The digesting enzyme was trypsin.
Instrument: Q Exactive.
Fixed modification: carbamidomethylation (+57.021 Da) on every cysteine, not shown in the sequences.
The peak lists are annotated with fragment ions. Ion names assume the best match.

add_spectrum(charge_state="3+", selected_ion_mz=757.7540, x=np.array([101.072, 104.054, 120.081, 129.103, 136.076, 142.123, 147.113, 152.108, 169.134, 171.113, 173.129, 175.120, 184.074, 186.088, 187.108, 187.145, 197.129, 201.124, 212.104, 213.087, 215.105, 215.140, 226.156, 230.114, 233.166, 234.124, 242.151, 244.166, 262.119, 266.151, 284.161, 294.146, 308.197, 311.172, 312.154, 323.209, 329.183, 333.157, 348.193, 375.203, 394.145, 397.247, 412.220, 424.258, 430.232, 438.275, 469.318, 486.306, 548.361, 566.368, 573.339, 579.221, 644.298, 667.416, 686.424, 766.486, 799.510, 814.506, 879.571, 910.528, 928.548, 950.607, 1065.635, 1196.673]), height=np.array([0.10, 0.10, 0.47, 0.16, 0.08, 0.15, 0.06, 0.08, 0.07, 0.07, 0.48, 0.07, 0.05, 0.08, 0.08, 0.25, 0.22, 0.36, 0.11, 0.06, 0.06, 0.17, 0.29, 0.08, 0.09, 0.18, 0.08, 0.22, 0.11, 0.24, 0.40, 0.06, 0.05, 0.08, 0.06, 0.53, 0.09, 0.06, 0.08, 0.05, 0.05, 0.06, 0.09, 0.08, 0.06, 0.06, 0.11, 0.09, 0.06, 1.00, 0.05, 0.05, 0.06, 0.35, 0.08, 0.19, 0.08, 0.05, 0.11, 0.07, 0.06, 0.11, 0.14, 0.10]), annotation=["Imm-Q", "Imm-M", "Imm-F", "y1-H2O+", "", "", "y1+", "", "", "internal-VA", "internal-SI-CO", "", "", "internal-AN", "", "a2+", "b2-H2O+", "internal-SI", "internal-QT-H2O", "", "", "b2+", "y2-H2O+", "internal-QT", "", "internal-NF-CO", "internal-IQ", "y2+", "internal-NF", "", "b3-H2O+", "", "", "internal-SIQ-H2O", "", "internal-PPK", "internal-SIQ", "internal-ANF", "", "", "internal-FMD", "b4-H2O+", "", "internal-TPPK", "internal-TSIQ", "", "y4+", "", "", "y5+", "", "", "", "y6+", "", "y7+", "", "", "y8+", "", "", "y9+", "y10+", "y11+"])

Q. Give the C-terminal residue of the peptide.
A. K, lysine.

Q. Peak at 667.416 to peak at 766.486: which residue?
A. Gap of 99.070 observed, consistent with residue mass 99.068 for valine (V).

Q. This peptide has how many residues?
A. 21 residues.

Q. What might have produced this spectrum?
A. LTSIQTVANFMDALVTPPKPK
Confidence in the match: almost certain, 99%

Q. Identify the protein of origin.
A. Large ribosomal subunit protein mL50 (mrpl13, Q7S711), residues 353 to 373.

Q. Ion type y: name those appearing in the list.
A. y1, y2, y4, y5, y6, y7, y8, y9, y10 and y11.

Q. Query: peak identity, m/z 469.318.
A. It is y4+ at m/z 469.318: the last 4 residues (PKPK), charge 1+.